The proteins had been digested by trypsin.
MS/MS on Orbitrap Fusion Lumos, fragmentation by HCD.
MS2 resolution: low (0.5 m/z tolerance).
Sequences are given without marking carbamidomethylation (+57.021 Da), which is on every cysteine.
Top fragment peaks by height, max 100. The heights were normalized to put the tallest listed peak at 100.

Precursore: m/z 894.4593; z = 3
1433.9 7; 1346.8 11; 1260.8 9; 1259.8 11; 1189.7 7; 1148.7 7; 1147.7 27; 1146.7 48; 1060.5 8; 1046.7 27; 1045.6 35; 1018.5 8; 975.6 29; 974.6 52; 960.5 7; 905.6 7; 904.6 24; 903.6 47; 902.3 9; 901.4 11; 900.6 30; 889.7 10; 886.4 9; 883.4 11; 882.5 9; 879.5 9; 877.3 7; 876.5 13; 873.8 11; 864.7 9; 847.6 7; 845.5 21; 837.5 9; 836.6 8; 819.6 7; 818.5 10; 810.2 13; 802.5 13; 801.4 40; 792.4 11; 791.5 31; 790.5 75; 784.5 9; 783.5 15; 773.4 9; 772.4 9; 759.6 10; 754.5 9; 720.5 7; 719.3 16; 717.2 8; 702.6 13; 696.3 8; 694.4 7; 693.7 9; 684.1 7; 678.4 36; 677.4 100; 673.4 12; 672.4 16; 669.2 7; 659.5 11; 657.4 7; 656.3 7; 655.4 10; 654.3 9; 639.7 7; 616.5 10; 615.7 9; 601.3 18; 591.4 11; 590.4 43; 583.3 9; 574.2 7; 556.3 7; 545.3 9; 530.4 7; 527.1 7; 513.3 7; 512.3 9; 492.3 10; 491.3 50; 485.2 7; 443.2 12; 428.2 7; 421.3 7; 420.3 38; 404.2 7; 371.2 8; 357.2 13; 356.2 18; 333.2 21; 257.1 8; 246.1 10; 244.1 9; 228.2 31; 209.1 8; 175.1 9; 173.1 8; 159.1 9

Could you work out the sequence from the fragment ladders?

The precursor m/z of 894.4593 at charge 3+ translates to a neutral mass of 2680.356 Da.

The y series goes from the C-terminus, and its starting value is water plus a proton (19.018):
y1 175.1: +156.1 = R
y2 246.1: +71.0 = A
y3 333.2: +87.1 = S
y4 420.3: +87.1 = S
y5 491.3: +71.0 = A
y6 590.4: +99.1 = V
y7 677.4: +87.0 = S
y8 790.5: +113.1 = L/I
y9 903.6: +113.1 = L/I
y10 974.6: +71.0 = A
y11 1045.6: +71.0 = A
y12 1146.7: +101.1 = T
y13 1259.8: +113.1 = L/I
y14 1346.8: +87.0 = S
y15 1433.9: +87.1 = S
Mass difference, last y ion to MH+: 1247.5 = an unread stretch

b-ion ladder, read starting at the N-terminus, from a single proton (1.007):
b2 228.2: +227.2 = possibly A + R, or K/Q + V, or L/I + N
b3 356.2: +128.0 = K/Q
b4 443.2: +87.0 = S
b5 530.4: +87.2 = S
b6 601.3: +70.9 = A
b7 672.4: +71.1 = A
b8 801.4: +129.0 = E
b9 900.6: +99.2 = V
b10 1060.5: +159.9 = C(+57.02)

b 1060.5 plus y 1433.9 differs from the neutral mass plus two protons by 188.0 = possibly G + M, or S + T

Together the steps give (227.2 Da)(K/Q)SSAAEVC(188.0 Da)SSLTAALLSVASSAR, with each open stretch written as its mass. L = Leu or Ile.

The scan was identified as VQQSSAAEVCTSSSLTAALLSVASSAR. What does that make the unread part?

227.2 Da is VQ, whose residues add up to 227.127.
188.0 Da is TS, whose residues add up to 188.080.
The whole peptide comes to 2680.334 Da, against 2680.356 measured.

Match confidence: 0.90
Fragment annotation:
175.1  y(1)
228.2  b(2)
246.1  y(2)
333.2  y(3)
356.2  b(3)
420.3  y(4)
421.3  y(4) 13C
443.2  b(4)
491.3  y(5)
492.3  y(5) 13C
512.3  b(5)-H2O
530.4  b(5)
583.3  b(6)-H2O
590.4  y(6)
591.4  y(6) 13C
601.3  b(6)
654.3  b(7)-H2O
655.4  b(7)-NH3
659.5  b(13)-H2O^2 or y(7)-H2O
672.4  b(7)
677.4  y(7)
678.4  y(7) 13C
759.6  b(15)-H2O^2
773.4  y(8)-NH3 or a(8)
790.5  y(8)
791.5  y(8) 13C
801.4  b(8)
802.5  b(8) 13C
845.5  b(17)-H2O^2
882.5  b(9)-H2O or y(18)-H2O^2
883.4  b(9)-NH3
900.6  b(9)
901.4  b(9) 13C
903.6  y(9)
904.6  y(9) 13C
974.6  y(10)
975.6  y(10) 13C
1045.6  y(11)
1060.5  b(10)
1146.7  y(12)
1147.7  y(12) 13C
1259.8  y(13)
1260.8  y(13) 13C
1346.8  y(14)
1433.9  y(15)